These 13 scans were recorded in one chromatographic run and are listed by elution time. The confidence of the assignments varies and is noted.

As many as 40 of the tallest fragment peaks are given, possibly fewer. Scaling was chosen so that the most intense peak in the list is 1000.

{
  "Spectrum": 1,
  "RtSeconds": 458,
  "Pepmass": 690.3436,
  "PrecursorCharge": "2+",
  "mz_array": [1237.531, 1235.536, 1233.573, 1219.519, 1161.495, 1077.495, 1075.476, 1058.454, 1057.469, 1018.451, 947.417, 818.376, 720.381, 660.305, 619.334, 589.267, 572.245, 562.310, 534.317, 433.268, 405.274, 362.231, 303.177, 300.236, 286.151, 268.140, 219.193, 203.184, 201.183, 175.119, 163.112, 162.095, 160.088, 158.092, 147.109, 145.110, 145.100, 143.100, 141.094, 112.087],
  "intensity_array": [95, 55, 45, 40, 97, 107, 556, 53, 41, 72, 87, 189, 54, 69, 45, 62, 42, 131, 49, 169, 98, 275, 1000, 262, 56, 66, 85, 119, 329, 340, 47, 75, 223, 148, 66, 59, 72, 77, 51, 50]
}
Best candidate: (itraq8)-GAEGTAGNDGAR [0.99]
Protein match: Collagen alpha-2(V) chain (COL5A2, P05997)
Taxon: Homo sapiens
Marked peaks: imm. R-NH3 at 112.087 | y1-NH3 at 158.092 | y1 at 175.119 | y3-NH3 at 286.151 | y3 at 303.177 | b1 at 362.231 | a2 at 405.274 | b2 at 433.268 | a3 at 534.317 | b3 at 562.310 | y6-NH3 at 572.245 | y6 at 589.267 | b4 at 619.334 | y7 at 660.305 | b5 at 720.381 | y9 at 818.376 | y10 at 947.417 | y11 at 1018.451 | b9 at 1077.495

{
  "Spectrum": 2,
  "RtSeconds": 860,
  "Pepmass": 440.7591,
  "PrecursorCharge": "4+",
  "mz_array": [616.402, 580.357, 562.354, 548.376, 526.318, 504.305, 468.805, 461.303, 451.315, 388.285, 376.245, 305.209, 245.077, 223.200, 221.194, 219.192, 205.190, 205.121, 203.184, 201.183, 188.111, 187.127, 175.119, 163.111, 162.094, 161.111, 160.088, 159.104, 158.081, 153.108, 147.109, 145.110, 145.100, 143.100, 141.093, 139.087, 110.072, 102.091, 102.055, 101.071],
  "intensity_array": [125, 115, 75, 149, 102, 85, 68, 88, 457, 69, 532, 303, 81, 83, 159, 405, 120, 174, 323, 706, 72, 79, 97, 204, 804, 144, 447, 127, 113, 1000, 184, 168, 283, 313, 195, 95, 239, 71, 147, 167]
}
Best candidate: (itraq8)-AQK(itraq8)DEEK(itraq8) [0.90]
Protein match: Tropomyosin alpha-1 chain (TPM1, P09493)
Taxon: Homo sapiens
Marked peaks: imm. Q at 101.071 | imm. E at 102.055 | intact tag at 305.209 | b1 at 376.245 | y1 at 451.315 | b3++ at 468.805 | b2 at 504.305 | b4++ at 526.318 | y2 at 580.357

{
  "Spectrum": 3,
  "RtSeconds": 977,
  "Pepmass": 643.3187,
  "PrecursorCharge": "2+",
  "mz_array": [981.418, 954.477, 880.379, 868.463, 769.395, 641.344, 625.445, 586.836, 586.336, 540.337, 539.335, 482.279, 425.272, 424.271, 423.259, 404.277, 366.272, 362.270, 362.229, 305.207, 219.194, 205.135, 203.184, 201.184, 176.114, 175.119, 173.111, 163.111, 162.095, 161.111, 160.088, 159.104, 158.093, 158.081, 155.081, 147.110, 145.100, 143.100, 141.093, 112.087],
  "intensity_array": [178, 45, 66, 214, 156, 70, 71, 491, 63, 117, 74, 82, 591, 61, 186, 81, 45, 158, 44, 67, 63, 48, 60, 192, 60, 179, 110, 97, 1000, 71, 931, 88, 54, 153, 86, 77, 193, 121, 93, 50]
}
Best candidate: (itraq8)-TSGQC(cam)LC(cam)R [0.90]
Protein match: Laminin subunit beta-2 (LAMB2, P55268)
Taxon: Homo sapiens
Marked peaks: imm. R-NH3 at 112.087 | y1-NH3 at 158.093 | y1 at 175.119 | y7 at 880.379

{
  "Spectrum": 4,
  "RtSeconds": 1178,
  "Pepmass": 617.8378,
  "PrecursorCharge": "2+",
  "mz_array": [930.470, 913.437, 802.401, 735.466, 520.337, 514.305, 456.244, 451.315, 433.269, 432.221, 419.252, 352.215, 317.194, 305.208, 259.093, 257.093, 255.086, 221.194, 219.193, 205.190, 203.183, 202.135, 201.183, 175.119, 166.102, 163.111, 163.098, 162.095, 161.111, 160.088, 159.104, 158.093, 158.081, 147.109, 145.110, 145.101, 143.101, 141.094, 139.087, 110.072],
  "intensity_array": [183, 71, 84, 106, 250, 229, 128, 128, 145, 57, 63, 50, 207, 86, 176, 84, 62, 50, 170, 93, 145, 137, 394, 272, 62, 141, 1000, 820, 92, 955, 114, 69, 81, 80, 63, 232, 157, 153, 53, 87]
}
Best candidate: (itraq8)-QLQEDAAR [0.90]
Protein match: Spectrin beta chain, non-erythrocytic 1 (SPTBN1, Q01082)
Taxon: Homo sapiens
Marked peaks: y1-NH3 at 158.093 | y1 at 175.119 | y3 at 317.194 | y4 at 432.221 | b1 at 433.269 | y7 at 802.401

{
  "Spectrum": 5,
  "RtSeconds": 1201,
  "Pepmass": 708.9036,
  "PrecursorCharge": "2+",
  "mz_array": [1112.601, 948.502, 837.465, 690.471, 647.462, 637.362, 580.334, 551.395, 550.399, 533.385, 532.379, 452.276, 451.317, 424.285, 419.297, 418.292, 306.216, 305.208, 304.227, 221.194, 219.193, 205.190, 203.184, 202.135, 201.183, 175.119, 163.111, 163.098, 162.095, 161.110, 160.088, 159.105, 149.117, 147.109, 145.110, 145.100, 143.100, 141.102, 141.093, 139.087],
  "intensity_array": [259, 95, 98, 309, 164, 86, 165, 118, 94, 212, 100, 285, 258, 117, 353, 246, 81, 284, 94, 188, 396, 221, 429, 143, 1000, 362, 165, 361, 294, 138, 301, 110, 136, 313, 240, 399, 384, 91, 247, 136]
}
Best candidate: (itraq8)-FQGAGSNK(itraq8) [0.90]
Protein match: Interleukin enhancer-binding factor 3 (ILF3, Q12906)
Taxon: Homo sapiens
Marked peaks: intact tag at 305.208 | a1 at 424.285 | y1 at 451.317 | b1 at 452.276 | b2 at 580.334 | y6 at 837.465 | y7-NH3 at 948.502

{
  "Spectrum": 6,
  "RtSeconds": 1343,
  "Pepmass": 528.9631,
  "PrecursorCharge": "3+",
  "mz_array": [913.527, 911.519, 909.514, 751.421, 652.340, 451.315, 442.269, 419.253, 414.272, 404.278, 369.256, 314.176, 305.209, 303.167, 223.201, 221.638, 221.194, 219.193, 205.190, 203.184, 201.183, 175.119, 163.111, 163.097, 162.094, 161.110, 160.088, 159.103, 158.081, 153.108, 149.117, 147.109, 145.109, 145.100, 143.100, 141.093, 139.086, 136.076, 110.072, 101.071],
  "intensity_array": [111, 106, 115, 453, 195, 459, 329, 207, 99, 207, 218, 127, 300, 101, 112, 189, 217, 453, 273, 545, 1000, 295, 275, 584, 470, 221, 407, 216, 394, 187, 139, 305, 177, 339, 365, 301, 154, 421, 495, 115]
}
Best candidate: (itraq8)-HYASEEIK(itraq8) [0.95]
Protein match: Spectrin beta chain, non-erythrocytic 1 (SPTBN1, Q01082)
Taxon: Homo sapiens
Marked peaks: imm. H at 110.072 | imm. Y at 136.076 | b1++ at 221.638 | b2++ at 303.167 | intact tag at 305.209 | a1 at 414.272 | b1 at 442.269 | y1 at 451.315 | y5 at 909.514

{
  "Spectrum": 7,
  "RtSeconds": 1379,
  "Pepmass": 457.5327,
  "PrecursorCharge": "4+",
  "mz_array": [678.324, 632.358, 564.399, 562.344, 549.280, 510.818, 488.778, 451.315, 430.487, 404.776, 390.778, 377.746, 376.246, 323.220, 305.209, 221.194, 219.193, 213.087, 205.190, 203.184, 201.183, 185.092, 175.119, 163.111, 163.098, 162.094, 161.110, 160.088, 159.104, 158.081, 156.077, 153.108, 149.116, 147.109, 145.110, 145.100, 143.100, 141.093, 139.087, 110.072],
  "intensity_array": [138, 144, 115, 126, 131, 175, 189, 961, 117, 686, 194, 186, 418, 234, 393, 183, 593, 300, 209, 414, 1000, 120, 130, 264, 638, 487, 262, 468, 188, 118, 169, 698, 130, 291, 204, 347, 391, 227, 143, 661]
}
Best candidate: (itraq8)-K(itraq8)ADPENIK(itraq8) [0.98]
Protein match: Telomere-associated protein RIF1 (RIF1, Q5UIP0)
Taxon: Homo sapiens
Marked peaks: intact tag at 305.209 | b2++ at 404.776 | y1 at 451.315 | b4++ at 510.818 | y2 at 564.399 | b6++ at 632.358

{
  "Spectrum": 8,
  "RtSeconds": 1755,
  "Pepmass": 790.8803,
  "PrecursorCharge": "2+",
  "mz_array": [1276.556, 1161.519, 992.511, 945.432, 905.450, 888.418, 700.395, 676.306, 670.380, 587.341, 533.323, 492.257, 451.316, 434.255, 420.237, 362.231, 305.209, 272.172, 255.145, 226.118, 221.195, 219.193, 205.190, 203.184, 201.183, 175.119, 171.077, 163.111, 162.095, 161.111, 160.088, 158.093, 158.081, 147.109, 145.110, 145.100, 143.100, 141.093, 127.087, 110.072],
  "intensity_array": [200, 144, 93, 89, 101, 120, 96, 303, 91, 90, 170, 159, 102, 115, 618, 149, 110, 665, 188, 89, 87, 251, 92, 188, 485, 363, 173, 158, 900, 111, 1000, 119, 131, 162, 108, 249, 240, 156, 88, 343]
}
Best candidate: (itraq8)-DIQEDSGMEPR [0.99]
Protein match: CAAX prenyl protease 1 homolog (ZMPSTE24, O75844)
Taxon: Homo sapiens
Marked peaks: y1-NH3 at 158.093 | y1 at 175.119 | y2-NH3 at 255.145 | y2 at 272.172 | b1 at 420.237 | b2 at 533.323 | y6 at 676.306 | b5-NH3 at 888.418 | b5 at 905.450 | y10 at 1161.519

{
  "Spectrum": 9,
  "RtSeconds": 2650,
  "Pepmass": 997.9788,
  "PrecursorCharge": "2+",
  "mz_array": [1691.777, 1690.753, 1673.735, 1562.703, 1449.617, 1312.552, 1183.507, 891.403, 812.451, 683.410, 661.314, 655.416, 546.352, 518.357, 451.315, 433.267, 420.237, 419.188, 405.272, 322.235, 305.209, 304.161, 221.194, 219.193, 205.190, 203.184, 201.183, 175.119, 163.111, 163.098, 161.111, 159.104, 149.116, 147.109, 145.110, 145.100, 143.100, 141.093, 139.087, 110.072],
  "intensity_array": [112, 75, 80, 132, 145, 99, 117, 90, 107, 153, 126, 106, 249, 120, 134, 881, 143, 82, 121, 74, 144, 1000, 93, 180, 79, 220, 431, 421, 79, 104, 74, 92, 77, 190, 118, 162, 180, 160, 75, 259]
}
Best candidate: (itraq8)-QLHEYETELEDER [0.99]
Protein match: Myosin-11 (MYH11, P35749)
Taxon: Homo sapiens
Marked peaks: imm. H at 110.072 | y1 at 175.119 | y2 at 304.161 | a1 at 405.272 | y3 at 419.188 | b1 at 433.267 | a2 at 518.357 | b2 at 546.352 | a3 at 655.416 | y5 at 661.314 | b3 at 683.410 | b4 at 812.451 | y7 at 891.403 | y9 at 1183.507 | y10 at 1312.552 | y11 at 1449.617 | y12 at 1562.703 | b11 at 1691.777

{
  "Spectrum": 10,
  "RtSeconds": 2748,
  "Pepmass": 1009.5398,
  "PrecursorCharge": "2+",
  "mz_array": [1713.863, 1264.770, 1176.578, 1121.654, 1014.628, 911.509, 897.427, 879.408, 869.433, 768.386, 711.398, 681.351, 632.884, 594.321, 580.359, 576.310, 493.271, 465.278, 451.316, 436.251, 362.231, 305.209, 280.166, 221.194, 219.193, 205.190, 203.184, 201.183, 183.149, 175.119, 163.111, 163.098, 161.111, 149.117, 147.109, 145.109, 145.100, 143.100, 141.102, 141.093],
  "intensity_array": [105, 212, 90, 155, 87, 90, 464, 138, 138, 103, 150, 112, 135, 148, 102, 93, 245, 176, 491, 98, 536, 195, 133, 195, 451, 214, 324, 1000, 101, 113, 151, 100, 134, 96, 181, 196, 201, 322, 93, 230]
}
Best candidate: (itraq8)-GMTSSEPISIMEK(itraq8) [0.99]
Protein match: Collagen alpha-1(XII) chain (COL12A1, Q99715)
Taxon: Homo sapiens
Marked peaks: intact tag at 305.209 | b1 at 362.231 | y1 at 451.316 | a2 at 465.278 | b2 at 493.271 | b3-H2O at 576.310 | y2 at 580.359 | b3 at 594.321 | b4 at 681.351 | y3 at 711.398 | b5 at 768.386 | a6 at 869.433 | b6-H2O at 879.408 | b6 at 897.427 | y5 at 911.509 | y7 at 1121.654 | b9-H2O at 1176.578

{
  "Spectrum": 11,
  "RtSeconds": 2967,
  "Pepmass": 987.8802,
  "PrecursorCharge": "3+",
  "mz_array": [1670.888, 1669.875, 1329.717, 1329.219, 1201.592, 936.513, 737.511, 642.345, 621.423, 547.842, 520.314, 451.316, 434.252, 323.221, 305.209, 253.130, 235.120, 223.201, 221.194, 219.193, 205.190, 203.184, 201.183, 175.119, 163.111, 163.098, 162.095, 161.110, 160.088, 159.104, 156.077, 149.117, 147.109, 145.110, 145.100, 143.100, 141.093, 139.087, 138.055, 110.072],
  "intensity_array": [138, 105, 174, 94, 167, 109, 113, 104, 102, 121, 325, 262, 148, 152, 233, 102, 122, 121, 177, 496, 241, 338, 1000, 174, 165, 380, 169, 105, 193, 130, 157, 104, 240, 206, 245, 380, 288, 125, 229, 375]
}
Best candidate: (itraq8)-K(itraq8)AGTQIENIDEDFRDGLK(itraq8) [0.90]
Protein match: Alpha-actinin-4 (ACTN4, O43707)
Taxon: Homo sapiens
Marked peaks: y1 at 451.316 | y6++ at 520.314 | b5++ at 547.842 | y3 at 621.423 | y8++ at 642.345 | b1 at 737.511

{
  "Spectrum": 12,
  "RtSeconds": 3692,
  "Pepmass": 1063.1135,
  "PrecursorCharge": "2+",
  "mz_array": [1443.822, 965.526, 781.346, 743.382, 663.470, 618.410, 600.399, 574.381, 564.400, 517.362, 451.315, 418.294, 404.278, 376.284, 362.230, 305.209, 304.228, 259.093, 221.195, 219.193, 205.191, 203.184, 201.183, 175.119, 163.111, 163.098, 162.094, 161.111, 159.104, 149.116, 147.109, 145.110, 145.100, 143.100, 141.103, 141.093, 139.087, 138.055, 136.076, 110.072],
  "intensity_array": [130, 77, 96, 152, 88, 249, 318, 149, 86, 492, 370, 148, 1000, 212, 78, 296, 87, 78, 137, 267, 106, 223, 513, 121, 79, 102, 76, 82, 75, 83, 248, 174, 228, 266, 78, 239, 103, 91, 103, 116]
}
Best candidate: (itraq8)-VLTPPMGTVM(ox)DVLK(itraq8) [0.45] / (itraq8)-VLTPPM(ox)GTVMDVLK(itraq8) [0.45]
Protein match: Transforming growth factor-beta-induced protein ig-h3 (TGFBI, Q15582)
Taxon: Homo sapiens
Marked peaks, assuming the first: intact tag at 305.209 | a1 at 376.284 | b1 at 404.278 | y1 at 451.315 | b2 at 517.362 | y2 at 564.400 | b3-H2O at 600.399 | b3 at 618.410 | y3 at 663.470

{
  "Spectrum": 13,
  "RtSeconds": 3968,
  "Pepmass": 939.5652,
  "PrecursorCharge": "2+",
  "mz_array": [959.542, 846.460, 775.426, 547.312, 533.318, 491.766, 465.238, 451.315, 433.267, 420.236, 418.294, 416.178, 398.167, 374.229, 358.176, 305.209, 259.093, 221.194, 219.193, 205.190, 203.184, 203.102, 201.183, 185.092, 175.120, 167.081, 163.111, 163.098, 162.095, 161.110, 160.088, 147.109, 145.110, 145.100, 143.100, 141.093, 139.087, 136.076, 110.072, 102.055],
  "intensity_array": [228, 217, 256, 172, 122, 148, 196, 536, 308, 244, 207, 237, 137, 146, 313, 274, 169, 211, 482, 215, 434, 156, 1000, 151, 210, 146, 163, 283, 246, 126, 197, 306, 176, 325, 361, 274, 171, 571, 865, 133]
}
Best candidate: (itraq8)-QNLDALLNQLK(itraq8) [0.99]
Protein match: Cytoplasmic dynein 1 heavy chain 1 (DYNC1H1, Q14204)
Taxon: Homo sapiens
Marked peaks: intact tag at 305.209 | b1 at 433.267 | y1 at 451.315 | b2 at 547.312 | b4 at 775.426 | b5 at 846.460 | b6 at 959.542

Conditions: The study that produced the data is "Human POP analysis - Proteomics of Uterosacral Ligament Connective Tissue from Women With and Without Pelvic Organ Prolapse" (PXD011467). The sample was sourced from Homo sapiens. The study looks for proteins that differ in uterosacral ligament connective tissue between women with pelvic organ prolapse and control women. Tissue from four prolapse patients and four controls was labelled with iTRAQ, and the labelled samples were pooled and analysed together; candidates were checked by western blot. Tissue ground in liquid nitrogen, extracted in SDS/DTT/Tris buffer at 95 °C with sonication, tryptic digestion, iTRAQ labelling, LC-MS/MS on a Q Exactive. Sample details: material: uterosacral ligament connective tissue. The protein sample was treated with trypsin for digestion. MS instrument: Q Exactive.